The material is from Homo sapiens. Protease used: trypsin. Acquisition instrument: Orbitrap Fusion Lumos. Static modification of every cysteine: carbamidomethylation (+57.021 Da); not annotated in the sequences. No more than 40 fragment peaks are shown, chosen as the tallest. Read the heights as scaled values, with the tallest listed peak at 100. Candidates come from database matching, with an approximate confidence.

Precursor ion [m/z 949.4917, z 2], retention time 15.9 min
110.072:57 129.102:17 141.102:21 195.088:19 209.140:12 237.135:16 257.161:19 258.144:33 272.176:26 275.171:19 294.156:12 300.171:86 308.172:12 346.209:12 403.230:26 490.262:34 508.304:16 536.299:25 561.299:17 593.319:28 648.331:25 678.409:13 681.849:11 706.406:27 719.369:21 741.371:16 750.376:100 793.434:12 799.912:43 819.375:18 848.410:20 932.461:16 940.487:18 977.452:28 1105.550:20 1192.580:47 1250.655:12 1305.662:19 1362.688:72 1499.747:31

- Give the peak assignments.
  m/z 275.17: y2 +QK
m/z 346.21: y3 +A
m/z 403.23: y4 +G
m/z 490.26: y5 +S
m/z 561.30: y6 +A
m/z 648.33: y7 +S
m/z 719.37: y8 +A
m/z 848.41: y9 +Q(+0.98)
m/z 977.45: y10 +E
m/z 1105.55: y11 +K
m/z 1192.58: y12 +S
m/z 1305.66: y13 +L
m/z 1362.69: y14 +G
m/z 681.85: y14²⁺
m/z 1499.75: y15 +H
m/z 750.38: y15²⁺
m/z 799.91: y16²⁺ +V
m/z 300.17: b2 +LW
m/z 536.30: b4 +VH
m/z 593.32: b5 +G
m/z 706.41: b6 +L
m/z 793.43: b7 +S
m/z 1250.66: b11
m/z 129.10: y1-H2O
m/z 257.16: y2-H2O
m/z 258.14: y2-NH3
m/z 741.37: y15-H2O²⁺
m/z 272.18: a2
m/z 508.30: a4
m/z 678.41: a6
m/z 940.49: precursor-H2O²⁺
m/z 195.09: HG internal
m/z 209.14: VH-CO internal
m/z 237.14: VH internal
m/z 294.16: VHG internal
m/z 308.17: HGL internal
m/z 110.07: imm H

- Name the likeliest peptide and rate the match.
  LWVHGLSKEQ(+0.98)ASASGAQK
Confidence in the match: 99%
Other candidates: none

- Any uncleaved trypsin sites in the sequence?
  1 in total, after K8.